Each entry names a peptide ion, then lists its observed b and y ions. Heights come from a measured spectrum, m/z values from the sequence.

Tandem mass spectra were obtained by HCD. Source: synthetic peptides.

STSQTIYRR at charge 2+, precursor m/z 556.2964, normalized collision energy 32
175.119 100.0 = y1,
189.087 58.0 = b2,
304.187 8.0 = y4^2+,
331.220 4.0 = y2,
354.711 13.0 = y5^2+,
404.178 7.0 = b4,
418.741 11.0 = y6^2+,
462.257 65.0 = y7^2+,
494.283 17.0 = y3,
505.225 13.0 = b5,
512.780 26.0 = y8^2+,
607.367 12.0 = y4,
708.415 22.0 = y5,
923.506 18.0 = y7,
937.474 36.0 = b8

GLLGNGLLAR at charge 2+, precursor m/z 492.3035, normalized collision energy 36
171.113 20.0 = b2,
175.119 14.0 = y1,
246.156 7.0 = y2,
284.197 4.0 = b3,
341.218 1.0 = b4,
359.240 12.0 = y3,
455.261 1.0 = b5,
472.324 5.0 = y4,
529.346 22.0 = y5,
643.389 24.0 = y6,
700.410 100.0 = y7,
813.494 36.0 = y8

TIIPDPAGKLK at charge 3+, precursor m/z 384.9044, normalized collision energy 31
147.113 34.0 = y1,
215.139 55.0 = b2,
260.197 20.0 = y2,
307.205 47.0 = y6^2+,
328.223 11.0 = b3,
364.719 3.0 = y7^2+,
388.292 3.0 = y3,
413.245 51.0 = y8^2+,
445.313 18.0 = y4,
469.787 8.0 = y9^2+,
516.350 22.0 = y5,
613.403 100.0 = y6,
728.430 22.0 = y7,
825.483 19.0 = y8

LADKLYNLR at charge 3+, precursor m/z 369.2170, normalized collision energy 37
175.119 38.0 = y1,
185.128 3.0 = b2,
288.203 13.0 = y2,
402.246 21.0 = y3,
403.748 2.0 = y6^2+,
428.250 8.0 = b4,
565.309 100.0 = y4,
678.393 90.0 = y5,
806.488 10.0 = y6,
921.515 2.0 = y7

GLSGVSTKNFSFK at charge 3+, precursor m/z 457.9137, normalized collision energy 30
147.113 16.0 = y1,
171.113 24.0 = b2,
258.145 2.0 = b3,
294.181 11.0 = y2,
381.213 8.0 = y3,
385.713 2.0 = y6^2+,
436.237 4.0 = y7^2+,
479.753 31.0 = y8^2+,
528.282 7.0 = y4,
529.287 13.0 = y9^2+,
557.798 21.0 = y10^2+,
601.314 100.0 = y11^2+,
602.314 20.0 = b7,
642.325 16.0 = y5,
770.420 11.0 = y6,
871.467 14.0 = y7,
958.499 35.0 = y8,
1057.568 2.0 = y9

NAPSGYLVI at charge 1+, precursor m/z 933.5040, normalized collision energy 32
186.087 20.0 = b2,
231.170 14.0 = y2,
283.140 39.0 = b3,
344.254 5.0 = y3,
370.172 6.0 = b4,
427.194 21.0 = b5,
507.318 3.0 = y4,
590.257 76.0 = b6,
703.341 91.0 = b7,
748.424 100.0 = y7,
802.409 49.0 = b8,
819.461 10.0 = y8

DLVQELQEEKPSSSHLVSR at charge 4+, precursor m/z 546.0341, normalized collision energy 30
229.118 100.0 = b2,
262.151 7.0 = y2,
306.185 9.0 = y5^2+,
328.187 16.0 = b3,
361.219 13.0 = y3,
452.569 7.0 = y12^3+,
474.303 21.0 = y4,
485.259 56.0 = y9^2+,
532.950 24.0 = y14^3+,
549.307 17.0 = y10^2+,
575.964 44.0 = y15^3+,
607.639 19.0 = b16^3+,
613.828 8.0 = y11^2+,
618.650 50.0 = y16^3+,
640.662 10.0 = b17^3+,
651.673 41.0 = y17^3+,
678.349 40.0 = y12^2+,
698.394 8.0 = y6,
742.379 31.0 = y13^2+,
785.426 11.0 = y7,
798.921 43.0 = y14^2+,
863.442 73.0 = y15^2+,
927.471 7.0 = y16^2+,
969.511 46.0 = y9